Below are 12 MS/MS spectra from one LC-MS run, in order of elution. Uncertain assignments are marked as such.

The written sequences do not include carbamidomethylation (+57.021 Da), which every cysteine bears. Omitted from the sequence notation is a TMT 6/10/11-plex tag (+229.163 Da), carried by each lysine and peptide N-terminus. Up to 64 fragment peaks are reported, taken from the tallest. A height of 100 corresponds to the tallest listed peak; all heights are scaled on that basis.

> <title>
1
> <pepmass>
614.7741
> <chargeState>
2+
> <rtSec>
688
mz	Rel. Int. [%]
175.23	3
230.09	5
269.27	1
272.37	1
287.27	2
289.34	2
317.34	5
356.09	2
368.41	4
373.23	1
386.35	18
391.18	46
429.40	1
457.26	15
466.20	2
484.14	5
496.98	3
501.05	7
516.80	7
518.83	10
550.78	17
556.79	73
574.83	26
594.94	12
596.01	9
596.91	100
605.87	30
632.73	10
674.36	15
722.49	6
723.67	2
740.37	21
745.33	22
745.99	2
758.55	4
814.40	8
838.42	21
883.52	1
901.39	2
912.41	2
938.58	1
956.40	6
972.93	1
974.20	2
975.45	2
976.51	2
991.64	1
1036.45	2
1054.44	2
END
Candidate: SS[Phospho]APADSER
Estimated confidence: 98%
PTMs: phosphorylation on S2; Chemical formula: C43[13C]4H79N13[15N]O22P; Backbone bonds with an ion: 5 of 8; Protein match: G patch domain-containing protein 8 (GPATCH8, Q9UKJ3); Position in protein: 721-729
Peaks accounted for: 391.18 = y_3; 605.87 = precursor-H2O 2+; 745.33 = y_7; 740.37 = b_6-H3PO4; 838.42 = b_6; 386.35 = b_2-H3PO4; 457.26 = b_3-H3PO4; 674.36 = y_6; 814.40 = y_8-H3PO4; 956.40 = b_8-H3PO4; 484.14 = b_2; 317.34 = b_1; 175.23 = y_1; 466.20 = b_2-H2O; 1036.45 = b_8-H2O; 1054.44 = b_8

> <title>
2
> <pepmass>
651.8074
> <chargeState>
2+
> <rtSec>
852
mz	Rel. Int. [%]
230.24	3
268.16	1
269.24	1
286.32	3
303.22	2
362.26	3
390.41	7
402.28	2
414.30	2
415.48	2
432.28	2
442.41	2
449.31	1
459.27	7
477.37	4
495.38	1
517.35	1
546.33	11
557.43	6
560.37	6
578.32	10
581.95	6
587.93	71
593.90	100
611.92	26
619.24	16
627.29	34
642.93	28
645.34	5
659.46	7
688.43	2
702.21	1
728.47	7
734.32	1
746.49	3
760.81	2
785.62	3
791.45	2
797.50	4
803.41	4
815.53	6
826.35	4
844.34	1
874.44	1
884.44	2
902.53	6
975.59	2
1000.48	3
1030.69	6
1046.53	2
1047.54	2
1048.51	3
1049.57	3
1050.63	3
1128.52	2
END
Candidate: CSS[Phospho]VTGVQR
Estimated confidence: 90%
Could also be: CS[Phospho]SVTGVQR (prob. 5%)
These differ only in where the modification sits.
PTMs: phosphorylation on S3; Chemical formula: C46[13C]4H89N15[15N]O20PS; Backbone bonds with an ion: 7 of 8; Protein match: TBC1 domain family member 4 (TBC1D4, O60343); Position in protein: 316-324
Peaks accounted for (first sequence): 642.93 = precursor-H2O 2+; 546.33 = b_3-H3PO4; 728.47 = y_7-H3PO4; 390.41 = b_1; 659.46 = y_6; 1030.69 = b_8-H3PO4; 902.53 = b_7-H3PO4; 560.37 = y_5; 815.53 = y_8-H3PO4; 645.34 = b_4-H3PO4; 803.41 = b_6-H3PO4; 477.37 = b_2; 362.26 = a_1; 230.24 = y_4 2+; 1000.48 = b_7; 746.49 = b_5-H3PO4; 286.32 = y_2-NH3; 402.28 = y_3

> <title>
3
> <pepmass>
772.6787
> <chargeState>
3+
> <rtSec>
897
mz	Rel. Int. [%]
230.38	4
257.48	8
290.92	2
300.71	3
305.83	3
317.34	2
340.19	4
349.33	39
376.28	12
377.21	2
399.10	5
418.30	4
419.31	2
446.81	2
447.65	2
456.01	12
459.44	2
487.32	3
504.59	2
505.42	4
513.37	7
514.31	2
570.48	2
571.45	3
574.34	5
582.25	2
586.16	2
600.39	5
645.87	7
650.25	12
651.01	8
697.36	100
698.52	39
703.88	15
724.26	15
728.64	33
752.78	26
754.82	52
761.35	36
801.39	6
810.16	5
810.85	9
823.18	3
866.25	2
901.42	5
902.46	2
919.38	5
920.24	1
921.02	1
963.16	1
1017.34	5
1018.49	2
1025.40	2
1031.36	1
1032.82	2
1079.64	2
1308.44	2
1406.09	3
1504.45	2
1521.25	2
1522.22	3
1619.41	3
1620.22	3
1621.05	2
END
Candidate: STSS[Phospho]ETDCNDNVPSHK
Estimated confidence: 45%
Could also be: STS[Phospho]SETDCNDNVPSHK (prob. 45%)
These differ only in where the modification sits.
Protein match: GRB2-associated-binding protein 1 (GAB1, Q13480); Position in protein: 206-221
Peaks accounted for (first sequence): 697.36 = y_4; 349.33 = y_4 2+; 698.52 = y_4 iso1; 703.88 = b_10 2+; 376.28 = y_1; 650.25 = y_9 2+; 456.01 = y_6 2+; 513.37 = y_2; 574.34 = b_4-H3PO4; 600.39 = y_3; 919.38 = b_7-H3PO4; 1017.34 = b_7; 418.30 = b_2; 505.42 = b_3; 487.32 = b_3-H2O; 300.71 = y_3 2+; 823.18 = y_12 2+; 570.48 = y_8 2+; 1018.49 = b_7 iso1; 377.21 = y_1 iso1; 1308.44 = b_10-H3PO4; 514.31 = y_2 iso1; 920.24 = b_7-H3PO4 iso1

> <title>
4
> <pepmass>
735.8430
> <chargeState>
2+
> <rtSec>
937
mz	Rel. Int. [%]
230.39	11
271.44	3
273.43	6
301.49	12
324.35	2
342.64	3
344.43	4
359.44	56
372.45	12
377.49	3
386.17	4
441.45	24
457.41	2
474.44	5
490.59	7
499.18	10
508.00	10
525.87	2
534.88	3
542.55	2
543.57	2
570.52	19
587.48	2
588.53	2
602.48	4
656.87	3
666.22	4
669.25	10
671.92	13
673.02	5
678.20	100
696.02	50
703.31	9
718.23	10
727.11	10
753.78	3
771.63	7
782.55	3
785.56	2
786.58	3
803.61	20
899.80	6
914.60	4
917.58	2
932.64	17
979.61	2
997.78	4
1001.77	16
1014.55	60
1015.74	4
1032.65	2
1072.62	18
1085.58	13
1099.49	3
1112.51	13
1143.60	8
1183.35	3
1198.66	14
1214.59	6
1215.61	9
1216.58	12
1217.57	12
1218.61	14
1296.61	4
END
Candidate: AAS[Phospho]ENSQDALR
Estimated confidence: 98%
PTMs: phosphorylation on S3; Chemical formula: C53[13C]4H97N17[15N]O25P; Backbone bonds with an ion: 9 of 10; Protein match: DNA-binding protein Ikaros (IKZF1, Q13422); Position in protein: 440-450
Peaks accounted for: 1014.55 = b_8-H3PO4; 359.44 = y_3; 441.45 = b_3-H3PO4; 803.61 = y_7; 570.52 = b_4-H3PO4; 1072.62 = y_10-H3PO4; 932.64 = y_8; 1001.77 = y_9-H3PO4; 1198.66 = b_10-H3PO4; 1112.51 = b_8; 1085.58 = b_9-H3PO4; 372.45 = b_2; 301.49 = b_1; 727.11 = precursor-H2O 2+; 771.63 = b_6-H3PO4; 273.43 = a_1; 474.44 = y_4; 1015.74 = b_8-H3PO4 iso1; 602.48 = y_5; 1296.61 = b_10; 344.43 = a_2; 914.60 = y_8-H2O; 782.55 = b_5; 786.58 = y_7-NH3; 271.44 = y_2-NH3; 457.41 = y_4-NH3; 785.56 = y_7-H2O; 979.61 = b_7-H2O

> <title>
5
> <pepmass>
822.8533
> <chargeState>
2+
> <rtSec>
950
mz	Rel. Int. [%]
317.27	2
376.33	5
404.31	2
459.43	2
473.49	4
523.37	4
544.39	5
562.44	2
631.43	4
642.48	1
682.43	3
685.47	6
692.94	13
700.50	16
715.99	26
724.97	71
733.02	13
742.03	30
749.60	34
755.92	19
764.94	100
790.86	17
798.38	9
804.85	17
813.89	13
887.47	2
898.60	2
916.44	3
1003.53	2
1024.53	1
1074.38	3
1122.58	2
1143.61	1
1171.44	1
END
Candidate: SSS[Phospho]ASS[Phospho]PEM[Oxidation]K
Estimated confidence: 80%
Could also be: SSSAS[Phospho]S[Phospho]PEM[Oxidation]K (prob. 10%); SS[Phospho]SASS[Phospho]PEM[Oxidation]K (prob. 5%)
These differ only in where the modification sits.
Protein match: Serine/arginine repetitive matrix protein 2 (SRRM2, Q9UQ35); Position in protein: 1419-1428
Peaks accounted for (first sequence): 749.60 = y_4; 813.89 = precursor-H2O 2+; 798.38 = b_6-H3PO4; 544.39 = b_4-H3PO4; 631.43 = b_5-H3PO4; 523.37 = y_2; 473.49 = b_3-H3PO4; 916.44 = y_5; 1074.38 = y_7; 404.31 = b_2; 1003.53 = y_6; 317.27 = b_1; 1171.44 = b_9-H3PO4; 1024.53 = b_8-H3PO4; 1143.61 = y_8-H3PO4

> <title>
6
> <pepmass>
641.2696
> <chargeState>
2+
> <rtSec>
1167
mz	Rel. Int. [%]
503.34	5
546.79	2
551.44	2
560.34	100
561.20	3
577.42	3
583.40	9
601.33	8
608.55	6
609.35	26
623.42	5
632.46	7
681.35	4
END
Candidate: FGS[Phospho]GMNM[Oxidation]GR
Estimated confidence: 50%
Could also be: FGS[Phospho]GM[Oxidation]NMGR (prob. 35%)
These differ only in where the modification sits.
Protein match: Heterogeneous nuclear ribonucleoprotein M (HNRNPM, P52272); Position in protein: 363-371
Peaks accounted for (first sequence): 560.34 = b_4-H3PO4; 583.40 = b_3-H2O; 601.33 = b_3; 632.46 = precursor-H2O 2+; 503.34 = b_3-H3PO4; 681.35 = y_6; 561.20 = b_4-H3PO4 iso1

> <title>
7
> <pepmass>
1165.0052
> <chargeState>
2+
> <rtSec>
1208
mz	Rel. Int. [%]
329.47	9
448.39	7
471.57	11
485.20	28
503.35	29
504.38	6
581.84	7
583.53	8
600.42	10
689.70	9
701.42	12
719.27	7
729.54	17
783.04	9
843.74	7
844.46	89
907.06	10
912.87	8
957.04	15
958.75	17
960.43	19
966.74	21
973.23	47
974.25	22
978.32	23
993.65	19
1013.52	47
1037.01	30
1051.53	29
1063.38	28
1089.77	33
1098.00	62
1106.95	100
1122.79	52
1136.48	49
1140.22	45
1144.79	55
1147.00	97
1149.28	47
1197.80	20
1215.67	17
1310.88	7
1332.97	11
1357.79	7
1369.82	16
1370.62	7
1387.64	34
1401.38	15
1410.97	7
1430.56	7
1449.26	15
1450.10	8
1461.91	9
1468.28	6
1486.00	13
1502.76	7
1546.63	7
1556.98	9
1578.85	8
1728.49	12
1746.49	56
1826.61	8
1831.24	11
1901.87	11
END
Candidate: AVAEEDNGSIGEETDSS[Phospho]PGR
Estimated confidence: 55%
Could also be: AVAEEDNGS[Phospho]IGEETDSSPGR (prob. 20%); AVAEEDNGSIGEET[Phospho]DSSPGR (prob. 15%); AVAEEDNGSIGEETDS[Phospho]SPGR (prob. 10%)
These differ only in where the modification sits.
Protein match: Stromal interaction molecule 1 (STIM1, Q13586); Position in protein: 652-671
Peaks accounted for (first sequence): 844.46 = b_6; 1746.49 = b_15; 1387.64 = y_14-H3PO4; 485.20 = y_5-H3PO4; 1215.67 = b_10; 958.75 = b_7; 729.54 = b_5; 701.42 = y_7-H3PO4 or a_5; 600.42 = b_4; 329.47 = y_3

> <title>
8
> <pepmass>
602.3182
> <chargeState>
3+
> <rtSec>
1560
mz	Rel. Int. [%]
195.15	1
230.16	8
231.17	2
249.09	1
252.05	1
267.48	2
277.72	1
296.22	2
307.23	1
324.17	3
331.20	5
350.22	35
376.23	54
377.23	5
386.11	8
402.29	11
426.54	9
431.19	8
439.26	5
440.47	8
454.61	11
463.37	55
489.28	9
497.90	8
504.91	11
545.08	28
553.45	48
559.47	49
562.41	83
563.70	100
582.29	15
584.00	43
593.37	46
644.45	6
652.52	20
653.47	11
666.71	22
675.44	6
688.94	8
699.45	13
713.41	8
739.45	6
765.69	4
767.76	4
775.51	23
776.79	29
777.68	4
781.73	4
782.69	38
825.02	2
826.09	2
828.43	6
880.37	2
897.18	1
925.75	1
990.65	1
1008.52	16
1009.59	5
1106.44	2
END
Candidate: TAPTLS[Phospho]PEHWK
Estimated confidence: 98%
PTMs: phosphorylation on S6; Chemical formula: C74[13C]8H128N17[15N]2O24P; Backbone bonds with an ion: 8 of 10; Protein match: Chromosome alignment-maintaining phosphoprotein 1 (CHAMP1, Q96JM3); Position in protein: 400-410
Peaks accounted for: 562.41 = y_2; 463.37 = y_5 2+; 376.23 = y_1; 350.22 = y_3 2+; 545.08 = b_8-H2O 2+; 666.71 = b_10-H3PO4 2+; 1008.52 = b_8-H3PO4; 582.29 = b_4-H2O; 699.45 = y_3; 504.91 = b_8-H3PO4 2+; 402.29 = b_2; 489.28 = b_7 2+; 688.94 = y_10-H3PO4 2+; 497.90 = y_6-H3PO4 2+; 713.41 = b_5; 440.47 = b_7-H3PO4 2+; 828.43 = y_4; 331.20 = b_1; 1009.59 = b_8-H3PO4 iso1; 377.23 = y_1 iso1; 1106.44 = b_8; 880.37 = b_6

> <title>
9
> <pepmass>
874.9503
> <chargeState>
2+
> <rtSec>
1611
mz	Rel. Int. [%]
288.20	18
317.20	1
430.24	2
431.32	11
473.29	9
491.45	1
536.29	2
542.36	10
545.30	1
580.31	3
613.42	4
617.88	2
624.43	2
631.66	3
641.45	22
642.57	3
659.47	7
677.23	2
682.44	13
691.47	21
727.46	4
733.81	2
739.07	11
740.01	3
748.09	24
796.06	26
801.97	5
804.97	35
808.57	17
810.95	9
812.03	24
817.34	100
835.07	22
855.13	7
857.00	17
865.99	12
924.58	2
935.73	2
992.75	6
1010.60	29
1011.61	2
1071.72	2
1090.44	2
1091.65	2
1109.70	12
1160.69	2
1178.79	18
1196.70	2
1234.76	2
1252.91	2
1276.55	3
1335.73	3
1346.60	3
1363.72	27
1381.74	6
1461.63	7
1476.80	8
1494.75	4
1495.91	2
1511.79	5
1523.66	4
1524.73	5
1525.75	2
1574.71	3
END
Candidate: SRSVPVS[Phospho]FYEIR
Estimated confidence: 95%
PTMs: phosphorylation on S7; Chemical formula: C73[13C]4H123N19[15N]O24P; Backbone bonds with an ion: 7 of 11; Protein match: Rho guanine nucleotide exchange factor 18 (ARHGEF18, Q6ZSZ5); Position in protein: 153-164
Peaks accounted for: 1363.72 = b_10-H3PO4; 641.45 = b_4-H2O; 1178.79 = y_10-H3PO4; 288.20 = y_2; 682.44 = b_10-H3PO4 2+; 865.99 = precursor-H2O 2+; 739.07 = b_11-H3PO4 2+; 542.36 = b_3-H2O; 473.29 = b_2; 1476.80 = b_11-H3PO4; 1461.63 = b_10; 659.47 = b_4; 727.46 = y_5; 1574.71 = b_11; 1276.55 = y_10; 642.57 = b_4-H2O iso1; 580.31 = y_4; 1090.44 = y_8; 617.88 = b_9-H3PO4 2+; 924.58 = b_7-H3PO4; 1234.76 = b_9-H3PO4; 1091.65 = y_9-H3PO4; 1071.72 = b_8-H3PO4; 317.20 = b_1

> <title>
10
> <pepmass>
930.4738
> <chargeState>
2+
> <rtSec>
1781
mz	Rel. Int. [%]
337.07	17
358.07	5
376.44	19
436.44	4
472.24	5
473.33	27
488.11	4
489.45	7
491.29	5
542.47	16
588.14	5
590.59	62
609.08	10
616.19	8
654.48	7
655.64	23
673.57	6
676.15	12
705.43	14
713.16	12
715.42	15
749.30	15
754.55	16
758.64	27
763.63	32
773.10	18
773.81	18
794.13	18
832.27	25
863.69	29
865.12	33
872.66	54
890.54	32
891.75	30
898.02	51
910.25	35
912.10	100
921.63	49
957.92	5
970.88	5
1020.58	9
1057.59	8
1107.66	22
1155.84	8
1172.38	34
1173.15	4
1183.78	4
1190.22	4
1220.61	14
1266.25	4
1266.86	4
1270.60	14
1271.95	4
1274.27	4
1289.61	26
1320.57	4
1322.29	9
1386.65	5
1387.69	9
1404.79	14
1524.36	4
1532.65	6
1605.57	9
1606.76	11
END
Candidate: QDS[Phospho]LSSEVDTLK
Estimated confidence: 85%
Could also be: QDSLS[Phospho]SEVDTLK (prob. 15%)
These differ only in where the modification sits.
PTMs: phosphorylation on S3; Chemical formula: C70[13C]8H133N16[15N]2O31P; Backbone bonds with an ion: 8 of 11; Protein match: Golgin subfamily A member 3 (GOLGA3, Q08378); Position in protein: 463-474
Peaks accounted for (first sequence): 590.59 = y_3; 921.63 = precursor-H2O 2+; 473.33 = b_2; 1289.61 = y_10-H3PO4; 655.64 = b_4-H3PO4; 1107.66 = y_8; 376.44 = y_1; 542.47 = b_3-H3PO4; 1270.60 = b_9; 1404.79 = y_11-H3PO4; 705.43 = y_4; 1220.61 = y_9; 1387.69 = y_10; 1020.58 = y_7; 1155.84 = b_8; 1057.59 = b_8-H3PO4; 489.45 = y_2; 1386.65 = b_11-H3PO4

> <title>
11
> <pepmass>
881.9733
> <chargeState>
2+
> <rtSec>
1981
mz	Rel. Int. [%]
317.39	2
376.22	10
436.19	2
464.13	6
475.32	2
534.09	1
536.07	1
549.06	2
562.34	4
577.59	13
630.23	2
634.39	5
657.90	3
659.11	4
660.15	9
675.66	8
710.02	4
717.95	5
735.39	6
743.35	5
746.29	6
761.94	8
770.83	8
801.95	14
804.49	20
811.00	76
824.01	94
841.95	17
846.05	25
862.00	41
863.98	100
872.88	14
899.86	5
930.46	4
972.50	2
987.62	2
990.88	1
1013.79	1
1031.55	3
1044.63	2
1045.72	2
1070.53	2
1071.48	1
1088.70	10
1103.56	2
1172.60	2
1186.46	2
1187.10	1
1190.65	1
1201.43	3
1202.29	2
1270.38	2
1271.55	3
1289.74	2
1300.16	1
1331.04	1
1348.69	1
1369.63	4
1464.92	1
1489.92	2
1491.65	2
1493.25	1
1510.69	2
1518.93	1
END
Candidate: SFLGTS[Phospho]GELSVK
Estimated confidence: 98%
PTMs: phosphorylation on S6; Chemical formula: C70[13C]8H130N15[15N]2O26P; Backbone bonds with an ion: 8 of 11; Protein match: Inactive tyrosine-protein kinase PEAK1 (PEAK1, Q9H792); Position in protein: 643-654
Peaks accounted for: 804.49 = y_5 or b_6-H3PO4; 872.88 = precursor-H2O 2+; 577.59 = b_3; 376.22 = y_1; 1088.70 = y_9-H3PO4; 464.13 = b_2; 735.39 = b_5; 634.39 = b_4; 562.34 = y_3; 1369.63 = b_11-H2O; 930.46 = y_7-H3PO4; 1201.43 = b_9; 1031.55 = y_8-H3PO4; 1070.53 = b_8-H2O; 317.39 = b_1; 1103.56 = b_9-H3PO4; 1289.74 = b_11-H3PO4; 1202.29 = b_9 iso1; 475.32 = y_2; 1071.48 = b_8-H2O iso1; 1190.65 = b_10-H3PO4; 1348.69 = y_11-H3PO4

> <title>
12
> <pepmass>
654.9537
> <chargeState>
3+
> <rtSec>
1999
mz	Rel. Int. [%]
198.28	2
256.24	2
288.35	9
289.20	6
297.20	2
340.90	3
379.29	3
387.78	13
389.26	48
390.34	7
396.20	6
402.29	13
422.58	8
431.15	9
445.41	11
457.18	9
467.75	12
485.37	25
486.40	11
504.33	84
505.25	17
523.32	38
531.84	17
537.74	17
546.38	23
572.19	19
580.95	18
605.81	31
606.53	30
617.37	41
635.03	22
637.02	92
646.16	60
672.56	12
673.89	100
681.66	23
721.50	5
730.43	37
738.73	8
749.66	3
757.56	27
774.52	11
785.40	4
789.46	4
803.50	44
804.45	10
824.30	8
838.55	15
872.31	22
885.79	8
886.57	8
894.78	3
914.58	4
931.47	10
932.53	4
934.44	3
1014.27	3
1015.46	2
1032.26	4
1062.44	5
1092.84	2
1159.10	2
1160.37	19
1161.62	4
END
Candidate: SDS[Phospho]SADCQWLDTLR
Estimated confidence: 40%
Could also be: SDSS[Phospho]ADCQWLDTLR (prob. 35%); S[Phospho]DSSADCQWLDTLR (prob. 25%)
These differ only in where the modification sits.
Protein match: Mitogen-activated protein kinase kinase kinase 20 (MAP3K20, Q9NYL2); Position in protein: 565-578
Peaks accounted for (first sequence): 673.89 = b_9 2+; 504.33 = y_4; 389.26 = y_3; 803.50 = y_6; 617.37 = y_5; 730.43 = b_10 2+; 757.56 = y_12-H2O 2+; 681.66 = b_10-H3PO4 2+; 546.38 = y_8 2+; 872.31 = b_6; 1160.37 = b_8; 580.95 = b_8 2+; 531.84 = b_8-H3PO4 2+; 537.74 = y_8-NH3 2+ or y_8-H2O 2+; 505.25 = y_4 iso1; 838.55 = b_12 2+; 402.29 = y_6 2+; 467.75 = b_7-H3PO4 2+; 931.47 = y_7; 804.45 = y_6 iso1; 288.35 = y_2; 738.73 = b_11-H3PO4 2+; 824.30 = y_13 2+; 390.34 = y_3 iso1; 1062.44 = b_8-H3PO4; 721.50 = b_10-H2O 2+; 785.40 = y_6-H2O; 932.53 = y_7 iso1; 789.46 = b_12-H3PO4 2+; 1032.26 = b_7; 894.78 = b_13 2+; 934.44 = b_7-H3PO4; 1014.27 = b_7-H2O; 379.29 = b_5 2+; 1015.46 = b_7-H2O iso1

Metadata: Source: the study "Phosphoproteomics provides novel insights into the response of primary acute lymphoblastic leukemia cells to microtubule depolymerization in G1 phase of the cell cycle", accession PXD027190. In terms of species, the sample is from Homo sapiens. The study asks which protein expression and phosphorylation changes follow microtubule depolymerization by vincristine in G1-phase primary acute lymphoblastic leukemia cells. Elutriated G1 cells were treated with vehicle or vincristine for 12 h, with or without palbociclib pretreatment to block death induction, in biological triplicate and measured by TMT-multiplexed phosphoproteomics and total proteomics. Conditions of this sample: strain: ALL-5 primary acute lymphoblastic leukemia cells; material: cells (G1 phase, elutriated); health: acute lymphoblastic leukemia; medium: Iscove's Modified Dulbecco's Medium with supplements; extract: phosphopeptide enriched (TiO2 and Fe-NTA). The protease used was trypsin. What were the spectra measured on? Orbitrap Fusion Lumos. MS2 resolution: low (0.5 m/z tolerance).